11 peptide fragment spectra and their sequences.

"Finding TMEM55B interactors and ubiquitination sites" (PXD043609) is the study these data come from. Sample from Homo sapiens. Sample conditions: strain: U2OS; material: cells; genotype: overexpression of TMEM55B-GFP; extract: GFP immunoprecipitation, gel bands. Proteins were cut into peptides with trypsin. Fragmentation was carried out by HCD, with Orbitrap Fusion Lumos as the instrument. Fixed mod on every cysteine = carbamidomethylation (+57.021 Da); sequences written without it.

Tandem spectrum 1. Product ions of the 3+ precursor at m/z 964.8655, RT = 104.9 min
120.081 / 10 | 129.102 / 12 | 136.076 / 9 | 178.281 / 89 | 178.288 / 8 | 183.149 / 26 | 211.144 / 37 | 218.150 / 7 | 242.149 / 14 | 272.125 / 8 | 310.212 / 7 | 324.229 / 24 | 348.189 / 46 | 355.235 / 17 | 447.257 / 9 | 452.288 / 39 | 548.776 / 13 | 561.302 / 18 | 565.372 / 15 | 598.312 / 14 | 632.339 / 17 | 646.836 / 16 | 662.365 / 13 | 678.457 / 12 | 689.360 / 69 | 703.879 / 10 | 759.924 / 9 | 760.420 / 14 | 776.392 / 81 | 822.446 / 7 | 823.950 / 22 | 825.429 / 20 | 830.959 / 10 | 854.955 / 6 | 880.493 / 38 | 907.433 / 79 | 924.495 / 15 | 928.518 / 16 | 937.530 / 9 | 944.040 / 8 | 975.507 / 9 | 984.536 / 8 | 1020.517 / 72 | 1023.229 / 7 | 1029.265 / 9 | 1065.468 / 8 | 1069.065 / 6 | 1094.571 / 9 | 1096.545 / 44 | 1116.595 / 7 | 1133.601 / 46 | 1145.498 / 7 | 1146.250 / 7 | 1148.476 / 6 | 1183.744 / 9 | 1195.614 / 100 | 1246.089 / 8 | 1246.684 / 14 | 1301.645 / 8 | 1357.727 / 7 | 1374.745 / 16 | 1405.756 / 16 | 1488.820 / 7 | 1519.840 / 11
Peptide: TPLHAAAYVGDVPILQLLLM(+15.99)SGANVNAK
Conf.: 0.90
Precursor error: +5.8 ppm
Protein: Serine/threonine-protein phosphatase 6 regulatory ankyrin repeat subunit C (ANKRD52, Q8NB46)
Stretches of unproven order: T1-A7, G10-D11, M20-N26, A27-K28
Ion assignments:
218.15	y2
907.43	y9
1020.52	y10
1133.60	y11
1246.68	y12
1374.75	y13
662.37	b7
825.43	b8
924.50	b9
1096.55	b11
548.78	b11++
1195.61	b12
598.31	b12++
646.84	b13++
1405.76	b14
759.92	b15++
823.95	b16++
880.49	b17++
129.10	y1-H2O
1357.73	y13-NH3
928.52	b18-NH3++
183.15	int. PL-CO
211.14	int. PL
242.15	int. LQ
272.13	int. VGD
310.21	int. VPI
324.23	int. PIL
355.24	int. ILQ
452.29	int. PILQ
565.37	int. PILQL
678.46	int. PILQLL
136.08	imm. Y
760.42	b15++ iso1

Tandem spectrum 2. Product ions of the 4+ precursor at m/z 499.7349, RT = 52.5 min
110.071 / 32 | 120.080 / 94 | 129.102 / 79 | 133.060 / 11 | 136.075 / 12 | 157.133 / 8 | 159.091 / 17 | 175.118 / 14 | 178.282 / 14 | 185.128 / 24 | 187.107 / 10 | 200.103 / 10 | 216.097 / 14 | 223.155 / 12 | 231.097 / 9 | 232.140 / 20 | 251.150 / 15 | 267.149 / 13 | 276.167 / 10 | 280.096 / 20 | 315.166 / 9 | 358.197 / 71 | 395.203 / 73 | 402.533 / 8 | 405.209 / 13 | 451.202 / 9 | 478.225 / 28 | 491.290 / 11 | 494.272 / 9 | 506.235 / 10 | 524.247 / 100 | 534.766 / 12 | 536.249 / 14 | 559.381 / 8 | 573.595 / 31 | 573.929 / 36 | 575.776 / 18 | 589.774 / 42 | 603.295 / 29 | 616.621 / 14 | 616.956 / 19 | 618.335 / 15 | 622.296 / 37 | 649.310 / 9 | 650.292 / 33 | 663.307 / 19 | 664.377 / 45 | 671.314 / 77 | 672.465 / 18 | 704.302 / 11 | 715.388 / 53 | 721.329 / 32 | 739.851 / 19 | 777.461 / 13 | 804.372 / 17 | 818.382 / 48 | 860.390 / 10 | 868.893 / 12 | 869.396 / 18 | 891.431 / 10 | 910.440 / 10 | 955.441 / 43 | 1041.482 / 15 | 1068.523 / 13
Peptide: MKEESWHIHFFEYGR
Conf.: 0.99
Precursor error: +0.4 ppm
Protein: TBC1 domain family member 9B (TBC1D9B, Q66K14)
Stretches of unproven order: S5-W6
Ion assignments:
175.12	y1
232.14	y2
395.20	y3
524.25	y4
671.31	y5
818.38	y6
955.44	y7
478.23	y7++
1068.52	y8
534.77	y8++
603.30	y9++
402.53	y9+++
739.85	y11++
804.37	y12++
868.89	y13++
622.30	y14+++
1041.48	b8
589.77	b9++
663.31	b10++
506.24	y4-H2O
223.16	int. HI-CO
251.15	int. HI
110.07	imm. H
120.08	imm. F
136.08	imm. Y
159.09	imm. W
869.40	y13++ iso1

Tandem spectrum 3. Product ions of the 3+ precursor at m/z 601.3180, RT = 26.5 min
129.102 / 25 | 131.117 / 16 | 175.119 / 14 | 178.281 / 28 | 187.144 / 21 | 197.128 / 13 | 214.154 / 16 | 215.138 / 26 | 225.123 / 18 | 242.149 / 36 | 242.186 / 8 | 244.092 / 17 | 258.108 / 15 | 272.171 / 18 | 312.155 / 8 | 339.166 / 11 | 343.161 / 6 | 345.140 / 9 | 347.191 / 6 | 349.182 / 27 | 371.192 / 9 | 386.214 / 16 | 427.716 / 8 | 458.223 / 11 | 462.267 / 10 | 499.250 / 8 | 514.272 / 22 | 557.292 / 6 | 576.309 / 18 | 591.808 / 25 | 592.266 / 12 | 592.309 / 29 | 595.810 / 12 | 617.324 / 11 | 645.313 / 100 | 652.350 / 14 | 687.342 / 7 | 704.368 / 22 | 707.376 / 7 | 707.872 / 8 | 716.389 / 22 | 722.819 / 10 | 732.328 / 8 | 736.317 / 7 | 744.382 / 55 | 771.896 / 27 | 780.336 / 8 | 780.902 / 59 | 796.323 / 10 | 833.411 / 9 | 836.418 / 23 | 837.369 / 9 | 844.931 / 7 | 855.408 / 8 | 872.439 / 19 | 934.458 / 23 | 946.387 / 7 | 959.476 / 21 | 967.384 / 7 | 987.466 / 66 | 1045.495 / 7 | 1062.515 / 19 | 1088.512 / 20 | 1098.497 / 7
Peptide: LQEQLKQTEQNISSR
Conf.: 0.99
Precursor error: -0.5 ppm
Protein: E3 ubiquitin-protein ligase LRSAM1 (LRSAM1, Q6UWE0)
Stretches of unproven order: none
Ion assignments:
175.12	y1
349.18	y3
462.27	y4
576.31	y5
704.37	y6
833.41	y7
934.46	y8
1062.52	y9
595.81	y10++
652.35	y11++
780.90	y13++
844.93	y14++
242.15	b2
371.19	b3
499.25	b4
687.34	y6-NH3
1045.50	y9-NH3
707.38	y12-H2O++
707.87	y12-NH3++
771.90	y13-H2O++
836.42	y14-NH3++
225.12	b2-NH3
214.15	a2

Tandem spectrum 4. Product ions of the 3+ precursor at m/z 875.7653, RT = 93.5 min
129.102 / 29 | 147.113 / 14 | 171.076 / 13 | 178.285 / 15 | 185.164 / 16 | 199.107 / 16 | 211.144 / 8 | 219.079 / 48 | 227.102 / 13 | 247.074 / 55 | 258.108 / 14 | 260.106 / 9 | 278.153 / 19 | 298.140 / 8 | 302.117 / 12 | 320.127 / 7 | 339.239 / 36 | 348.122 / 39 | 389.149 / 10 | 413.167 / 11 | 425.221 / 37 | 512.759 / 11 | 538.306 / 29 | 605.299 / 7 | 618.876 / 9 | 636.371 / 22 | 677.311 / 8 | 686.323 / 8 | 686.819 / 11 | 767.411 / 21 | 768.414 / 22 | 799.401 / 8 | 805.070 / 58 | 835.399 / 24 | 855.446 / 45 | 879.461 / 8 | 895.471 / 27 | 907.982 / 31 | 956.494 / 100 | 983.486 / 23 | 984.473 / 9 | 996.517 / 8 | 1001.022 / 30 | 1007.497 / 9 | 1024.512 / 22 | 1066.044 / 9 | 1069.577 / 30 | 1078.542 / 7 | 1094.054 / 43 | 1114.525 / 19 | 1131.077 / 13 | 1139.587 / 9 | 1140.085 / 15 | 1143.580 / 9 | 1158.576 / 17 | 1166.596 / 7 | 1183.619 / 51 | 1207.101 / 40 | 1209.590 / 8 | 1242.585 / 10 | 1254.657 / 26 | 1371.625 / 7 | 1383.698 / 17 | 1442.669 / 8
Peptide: DMTPLKPAEMQEANLTSMVLFMK
Conf.: 0.99
Precursor error: +0.7 ppm
Protein: Putative pre-mRNA-splicing factor ATP-dependent RNA helicase DHX32 (DHX32, Q7L7V1)
Stretches of unproven order: D1-M2, P4-E9, M18-V19
Ion assignments:
147.11	y1
278.15	y2
425.22	y3
538.31	y4
768.41	y6
855.45	y7
956.49	y8
1069.58	y9
1183.62	y10
1254.66	y11
1383.70	y12
1139.59	y20++
247.07	b2
348.12	b3
983.49	b9
1114.53	b10
1242.59	b11
1371.63	b12
686.32	b12++
1442.67	b13
835.40	b15++
129.10	y1-H2O
1166.60	y10-NH3
1131.08	y20-NH3++
677.31	b12-H2O++
219.08	a2
320.13	a3
199.11	int. TP
211.14	int. PL
258.11	int. QE
260.11	int. MQ
298.14	int. PAE
339.24	int. PLK
389.15	int. EMQ
636.37	int. PLKPAE
686.82	b12++ iso1
1140.09	y20++ iso1

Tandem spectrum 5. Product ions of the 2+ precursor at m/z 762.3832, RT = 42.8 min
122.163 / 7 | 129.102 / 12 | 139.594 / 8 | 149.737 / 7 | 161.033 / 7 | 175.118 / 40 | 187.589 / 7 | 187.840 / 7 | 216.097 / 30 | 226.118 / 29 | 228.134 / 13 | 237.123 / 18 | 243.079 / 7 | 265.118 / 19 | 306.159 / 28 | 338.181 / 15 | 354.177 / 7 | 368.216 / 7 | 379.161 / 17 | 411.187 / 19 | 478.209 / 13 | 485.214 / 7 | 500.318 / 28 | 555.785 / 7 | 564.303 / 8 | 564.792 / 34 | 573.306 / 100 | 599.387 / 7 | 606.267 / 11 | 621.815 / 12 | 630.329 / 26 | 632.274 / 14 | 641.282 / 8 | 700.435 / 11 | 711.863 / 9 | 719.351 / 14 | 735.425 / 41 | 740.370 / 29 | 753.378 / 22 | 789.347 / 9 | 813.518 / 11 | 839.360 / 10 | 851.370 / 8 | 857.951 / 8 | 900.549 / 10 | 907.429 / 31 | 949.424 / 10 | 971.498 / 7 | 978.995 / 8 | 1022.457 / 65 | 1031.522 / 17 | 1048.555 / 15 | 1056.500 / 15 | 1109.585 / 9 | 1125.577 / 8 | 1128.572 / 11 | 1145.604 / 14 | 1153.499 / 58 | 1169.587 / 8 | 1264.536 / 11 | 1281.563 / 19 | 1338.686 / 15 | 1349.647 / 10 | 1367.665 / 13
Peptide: TYNPPTDFSGLRR
Conf.: 0.99
Precursor error: -0.7 ppm
Protein: Zinc finger FYVE domain-containing protein 1 (ZFYVE1, Q9HBF4)
Stretches of unproven order: P5-D7, F8-R12
Ion assignments:
175.12	y1
735.43	y6
368.22	y6++
1048.56	y9
1145.60	y10
573.31	y10++
630.33	y11++
711.86	y12++
265.12	b2
379.16	b3
789.35	b7
1349.65	b12
1031.52	y9-NH3
1128.57	y10-NH3
564.30	y10-H2O++
564.79	y10-NH3++
621.82	y11-NH3++
237.12	a2
753.38	precursor-H2O++
411.19	int. PPTD

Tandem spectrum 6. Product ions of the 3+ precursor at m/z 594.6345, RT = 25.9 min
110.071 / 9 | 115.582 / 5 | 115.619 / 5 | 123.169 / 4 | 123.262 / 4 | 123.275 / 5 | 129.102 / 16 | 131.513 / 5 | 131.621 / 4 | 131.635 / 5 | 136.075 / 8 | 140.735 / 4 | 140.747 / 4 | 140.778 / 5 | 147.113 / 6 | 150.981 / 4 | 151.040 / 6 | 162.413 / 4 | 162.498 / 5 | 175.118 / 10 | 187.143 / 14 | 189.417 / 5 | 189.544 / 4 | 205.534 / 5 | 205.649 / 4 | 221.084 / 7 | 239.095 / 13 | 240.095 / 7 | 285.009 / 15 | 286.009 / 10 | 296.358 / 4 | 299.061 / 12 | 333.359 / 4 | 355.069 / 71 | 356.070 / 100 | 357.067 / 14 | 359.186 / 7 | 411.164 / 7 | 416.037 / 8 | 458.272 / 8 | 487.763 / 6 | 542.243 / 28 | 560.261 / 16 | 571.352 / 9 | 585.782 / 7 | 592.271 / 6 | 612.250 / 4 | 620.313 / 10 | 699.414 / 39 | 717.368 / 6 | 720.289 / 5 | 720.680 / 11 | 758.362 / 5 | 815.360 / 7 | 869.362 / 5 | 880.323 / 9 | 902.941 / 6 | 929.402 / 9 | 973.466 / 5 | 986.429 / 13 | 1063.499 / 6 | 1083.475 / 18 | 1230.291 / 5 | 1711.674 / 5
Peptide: RTLSLQPGGGGGGGEDAPR
Conf.: 0.90
Precursor error: +0.0 ppm
Protein: Adhesion G protein-coupled receptor B2 (ADGRB2, O60241)
Stretches of unproven order: R1-S4, G11-P18
Ion assignments:
175.12	y1
815.36	y9
929.40	y11
986.43	y12
1083.48	y13
542.24	y13++
458.27	b4
571.35	b5
699.41	b6

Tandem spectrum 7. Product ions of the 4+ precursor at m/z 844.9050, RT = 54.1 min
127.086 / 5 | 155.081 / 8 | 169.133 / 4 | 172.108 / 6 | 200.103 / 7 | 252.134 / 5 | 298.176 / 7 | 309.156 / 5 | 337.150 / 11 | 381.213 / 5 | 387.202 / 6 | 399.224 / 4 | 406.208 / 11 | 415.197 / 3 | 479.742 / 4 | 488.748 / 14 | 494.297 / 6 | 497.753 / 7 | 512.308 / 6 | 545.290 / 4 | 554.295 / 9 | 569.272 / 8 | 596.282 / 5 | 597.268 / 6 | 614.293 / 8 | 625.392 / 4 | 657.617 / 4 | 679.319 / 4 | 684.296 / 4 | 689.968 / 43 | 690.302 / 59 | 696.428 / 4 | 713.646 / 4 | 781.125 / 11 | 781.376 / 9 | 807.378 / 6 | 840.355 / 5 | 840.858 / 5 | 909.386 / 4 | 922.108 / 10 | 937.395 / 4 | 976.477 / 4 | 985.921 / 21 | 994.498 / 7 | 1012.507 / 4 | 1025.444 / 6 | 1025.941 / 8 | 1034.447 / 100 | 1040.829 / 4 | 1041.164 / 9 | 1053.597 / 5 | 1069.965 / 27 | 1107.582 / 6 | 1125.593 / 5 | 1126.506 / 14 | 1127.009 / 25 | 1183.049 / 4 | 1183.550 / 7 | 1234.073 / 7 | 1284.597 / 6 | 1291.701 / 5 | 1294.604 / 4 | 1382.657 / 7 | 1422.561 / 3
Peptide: QAGPPYPVTTIIAPPGHTGVACSCHQCLSGSR
Conf.: 0.90
Precursor error: -0.1 ppm
Protein: Probable E3 ubiquitin-protein ligase DTX2 (DTX2, Q86UW9)
Stretches of unproven order: Q1-A2, P4-Y6, P7-T10, G16-H17, T18-V20, A21-H25, C27-L28, S29-R32
Ion assignments:
406.21	y4
679.32	y6
807.38	y7
1422.56	y12
840.36	y15++
937.40	y17++
985.92	y18++
657.62	y18+++
1034.45	y19++
689.97	y19+++
1069.97	y20++
713.65	y20+++
1126.51	y21++
1183.05	y22++
1040.83	y29+++
200.10	b2
614.29	b6
1012.51	b10
1125.59	b11
1025.44	y19-H2O++
1025.94	y19-NH3++
337.15	b4-NH3
596.28	b6-H2O
597.27	b6-NH3
994.50	b10-H2O
1107.58	b11-H2O
1291.70	b13-H2O
172.11	a2
127.09	int. GP-CO
155.08	int. GP
252.13	int. GPP
298.18	int. PVT
399.22	int. PVTT
415.20	int. GPPY
512.31	int. PVTTI
554.30	int. PPYPV
625.39	int. PVTTII
690.30	y19+++ iso1
840.86	y15++ iso1
1041.16	y29+++ iso1
1127.01	y21++ iso1
1183.55	y22++ iso1

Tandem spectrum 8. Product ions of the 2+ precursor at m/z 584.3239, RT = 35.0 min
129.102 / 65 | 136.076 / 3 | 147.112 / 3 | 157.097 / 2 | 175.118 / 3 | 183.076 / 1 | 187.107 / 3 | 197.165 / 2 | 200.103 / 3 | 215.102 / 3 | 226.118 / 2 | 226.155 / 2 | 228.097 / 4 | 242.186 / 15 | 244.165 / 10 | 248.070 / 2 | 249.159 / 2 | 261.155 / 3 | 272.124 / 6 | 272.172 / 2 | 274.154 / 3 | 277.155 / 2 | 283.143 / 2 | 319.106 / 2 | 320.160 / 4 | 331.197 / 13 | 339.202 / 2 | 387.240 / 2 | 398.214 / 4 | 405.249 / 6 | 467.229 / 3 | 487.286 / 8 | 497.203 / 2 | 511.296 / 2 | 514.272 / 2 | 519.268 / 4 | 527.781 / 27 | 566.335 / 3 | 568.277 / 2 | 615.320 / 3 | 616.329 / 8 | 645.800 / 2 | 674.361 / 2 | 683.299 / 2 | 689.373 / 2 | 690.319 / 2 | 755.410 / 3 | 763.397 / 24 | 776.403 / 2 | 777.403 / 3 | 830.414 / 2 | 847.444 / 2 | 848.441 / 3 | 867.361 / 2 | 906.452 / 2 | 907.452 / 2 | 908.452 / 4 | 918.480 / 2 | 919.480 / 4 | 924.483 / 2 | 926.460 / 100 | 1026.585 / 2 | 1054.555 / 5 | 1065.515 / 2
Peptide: IKYFEGVSPK
Conf.: 0.99
Precursor error: -0.3 ppm
Protein: DNA-dependent protein kinase catalytic subunit (PRKDC, P78527)
Stretches of unproven order: G6-V7
Ion assignments:
147.11	y1
244.17	y2
331.20	y3
487.29	y5
616.33	y6
763.40	y7
926.46	y8
1054.56	y9
527.78	y9++
242.19	b2
405.25	b3
924.48	b8
129.10	y1-H2O
226.16	y2-H2O
908.45	y8-H2O
519.27	y9-NH3++
387.24	b3-H2O
907.45	b8-NH3
157.10	int. GV
187.11	int. VS
497.20	int. YFEG
568.28	int. KYFE
136.08	imm. Y

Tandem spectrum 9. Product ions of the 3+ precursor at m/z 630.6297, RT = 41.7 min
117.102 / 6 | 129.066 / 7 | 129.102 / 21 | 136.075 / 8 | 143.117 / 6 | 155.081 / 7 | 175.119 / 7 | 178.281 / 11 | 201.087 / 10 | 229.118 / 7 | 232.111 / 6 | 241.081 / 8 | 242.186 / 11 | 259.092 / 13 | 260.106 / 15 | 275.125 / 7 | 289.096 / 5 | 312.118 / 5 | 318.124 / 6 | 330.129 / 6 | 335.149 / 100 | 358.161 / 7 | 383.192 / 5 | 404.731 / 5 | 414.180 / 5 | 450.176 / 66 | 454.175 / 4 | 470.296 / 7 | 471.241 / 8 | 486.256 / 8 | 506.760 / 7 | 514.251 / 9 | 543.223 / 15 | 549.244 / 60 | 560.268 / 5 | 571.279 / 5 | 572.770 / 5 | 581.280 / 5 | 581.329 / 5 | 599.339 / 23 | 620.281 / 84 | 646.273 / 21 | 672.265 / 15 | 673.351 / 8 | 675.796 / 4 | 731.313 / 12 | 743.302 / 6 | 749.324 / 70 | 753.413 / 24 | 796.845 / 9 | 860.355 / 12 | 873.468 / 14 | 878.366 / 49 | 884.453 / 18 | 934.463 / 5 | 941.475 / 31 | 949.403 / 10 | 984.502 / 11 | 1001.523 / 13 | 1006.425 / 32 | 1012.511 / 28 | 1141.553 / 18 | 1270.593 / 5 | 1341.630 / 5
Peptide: LKVEEPGMGAEEAVDCR
Conf.: 0.95
Precursor error: +0.7 ppm
Protein: Neurogenic locus notch homolog protein 3 (NOTCH3, Q9UM47)
Stretches of unproven order: L1-K2, V3-E4, P6-G7
Ion assignments:
175.12	y1
335.15	y2
450.18	y3
549.24	y4
275.13	y4++
620.28	y5
749.32	y6
878.37	y7
949.40	y8
1006.43	y9
646.27	y12++
242.19	b2
470.30	b4
599.34	b5
753.41	b7
884.45	b8
941.48	b9
471.24	b9++
1012.51	b10
506.76	b10++
1141.55	b11
571.28	b11++
1270.59	b12
1341.63	b13
318.12	y2-NH3
731.31	y6-H2O
860.36	y7-H2O
581.33	b5-H2O
129.07	int. GA
155.08	int. PG
201.09	int. AE
229.12	int. VE
241.08	int. EE-H2O
259.09	int. EE
260.11	int. MGA
312.12	int. AEE-H2O
330.13	int. AEE
358.16	int. VEE
414.18	int. PGMGA
486.26	int. KVEE
543.22	int. PGMGAE

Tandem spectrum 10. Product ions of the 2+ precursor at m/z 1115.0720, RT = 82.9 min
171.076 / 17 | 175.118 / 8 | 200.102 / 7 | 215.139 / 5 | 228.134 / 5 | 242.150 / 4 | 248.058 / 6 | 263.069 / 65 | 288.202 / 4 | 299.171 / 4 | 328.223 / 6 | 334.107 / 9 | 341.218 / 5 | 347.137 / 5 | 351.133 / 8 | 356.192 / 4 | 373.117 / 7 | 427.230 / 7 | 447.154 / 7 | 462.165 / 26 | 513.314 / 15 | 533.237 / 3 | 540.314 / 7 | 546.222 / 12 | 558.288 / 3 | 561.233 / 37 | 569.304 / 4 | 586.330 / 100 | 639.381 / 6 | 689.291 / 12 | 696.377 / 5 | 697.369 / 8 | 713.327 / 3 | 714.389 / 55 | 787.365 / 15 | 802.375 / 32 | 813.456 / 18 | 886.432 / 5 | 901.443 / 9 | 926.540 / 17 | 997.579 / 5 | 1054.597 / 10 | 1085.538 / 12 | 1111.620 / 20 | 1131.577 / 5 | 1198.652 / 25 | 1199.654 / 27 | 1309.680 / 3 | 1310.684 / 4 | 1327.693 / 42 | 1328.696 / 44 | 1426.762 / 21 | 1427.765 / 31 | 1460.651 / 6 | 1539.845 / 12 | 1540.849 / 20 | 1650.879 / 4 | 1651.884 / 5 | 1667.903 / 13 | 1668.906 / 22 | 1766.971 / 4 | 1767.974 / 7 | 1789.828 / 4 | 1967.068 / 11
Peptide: TLLITNIDMEPCTVDPQLR
Conf.: 0.90
Precursor error: +5.1 ppm
Protein: A-kinase anchor protein 11 (AKAP11, Q9UKA4)
Stretches of unproven order: T1-L2, I4-N6, D8-E10, P11-D15, P16-Q17
Ion assignments:
175.12	y1
288.20	y2
513.31	y4
1085.54	y9
1460.65	y12
787.37	y13++
215.14	b2
328.22	b3

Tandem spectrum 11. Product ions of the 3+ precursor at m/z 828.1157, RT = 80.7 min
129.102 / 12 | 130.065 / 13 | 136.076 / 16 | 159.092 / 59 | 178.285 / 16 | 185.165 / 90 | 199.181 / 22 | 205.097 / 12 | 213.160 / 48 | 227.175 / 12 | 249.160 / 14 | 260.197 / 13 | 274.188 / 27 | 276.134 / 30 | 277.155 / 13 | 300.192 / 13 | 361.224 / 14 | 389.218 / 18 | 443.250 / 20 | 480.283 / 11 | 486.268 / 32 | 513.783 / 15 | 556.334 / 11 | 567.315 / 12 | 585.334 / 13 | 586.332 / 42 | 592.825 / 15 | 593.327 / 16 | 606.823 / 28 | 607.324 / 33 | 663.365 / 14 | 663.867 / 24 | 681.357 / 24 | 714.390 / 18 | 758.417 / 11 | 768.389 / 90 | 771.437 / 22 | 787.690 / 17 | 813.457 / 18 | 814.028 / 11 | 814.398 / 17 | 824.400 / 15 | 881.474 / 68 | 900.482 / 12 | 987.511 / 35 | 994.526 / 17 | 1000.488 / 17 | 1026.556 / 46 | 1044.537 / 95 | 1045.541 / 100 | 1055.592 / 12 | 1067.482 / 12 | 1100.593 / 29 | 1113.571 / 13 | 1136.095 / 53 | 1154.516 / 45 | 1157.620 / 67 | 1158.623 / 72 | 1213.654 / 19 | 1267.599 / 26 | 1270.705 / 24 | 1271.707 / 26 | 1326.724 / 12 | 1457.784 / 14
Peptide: IVSVDKQQQWLLYLSNSGYLK
Conf.: 0.99
Precursor error: -0.6 ppm
Protein: Nuclear pore complex protein Nup205 (NUP205, Q92621)
Stretches of unproven order: I1-V2, V4-Q9, G18-Y19, L20-K21
Ion assignments:
260.20	y2
480.28	y4
567.32	y5
681.36	y6
768.39	y7
881.47	y8
1044.54	y9
1157.62	y10
1270.71	y11
213.16	b2
300.19	b3
1026.56	b9
513.78	b9++
606.82	b10++
663.37	b11++
129.10	y1-H2O
185.17	a2
199.18	int. LL-CO
227.18	int. LL
249.16	int. LY-CO
277.16	int. LY
136.08	imm. Y
159.09	imm. W
607.32	b10++ iso1
1045.54	y9 iso1
1158.62	y10 iso1
1271.71	y11 iso1